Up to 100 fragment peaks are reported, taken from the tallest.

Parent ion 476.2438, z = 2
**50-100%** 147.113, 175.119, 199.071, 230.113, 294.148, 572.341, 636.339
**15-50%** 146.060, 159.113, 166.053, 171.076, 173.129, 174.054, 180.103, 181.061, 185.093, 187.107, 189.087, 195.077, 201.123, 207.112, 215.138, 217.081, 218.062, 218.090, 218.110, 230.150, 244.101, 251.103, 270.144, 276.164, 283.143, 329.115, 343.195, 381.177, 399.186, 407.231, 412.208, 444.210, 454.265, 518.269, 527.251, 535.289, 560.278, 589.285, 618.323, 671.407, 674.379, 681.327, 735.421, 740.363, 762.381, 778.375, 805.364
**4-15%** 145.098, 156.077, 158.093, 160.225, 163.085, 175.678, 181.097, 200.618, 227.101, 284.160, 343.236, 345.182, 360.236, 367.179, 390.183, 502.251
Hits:
1. ESVTQIM[Oxidation]K, very strong, 99%
Elemental formula: C39H70N10O15S | Mass error: -1.3 ppm | Explained intensity: 36% | Backbone bonds with an ion: 6 of 7 | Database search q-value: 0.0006 | Protein match: Sphingosine-1-phosphate lyase 1 (SGPL1, O95470) | Neutral mass: 950.473 Da | Order not shown by the fragments: E1-S2
Ions assigned: 147.113 (y1), 189.087 (a2), 199.071 (b2-H2O), 217.081 (b2), 230.150 (y2-CH4SO), 294.148 (y2), 343.195 (TQI internal), 343.236 (y3-CH4SO), 399.186 (b4-H2O), 407.231 (y3), 535.289 (y4), 572.341 (y5-CH4SO), 618.323 (y5-H2O), 636.339 (y5), 671.407 (y6-CH4SO)

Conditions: The sample was obtained from Homo sapiens. Sample conditions: material: cells; extract: streptavidin pull-down of biotinylated proteins. Protease used: trypsin. MS used: Q Exactive HF. Multiply charged fragments may be listed at their singly charged m/z, since the data were charge-deconvoluted.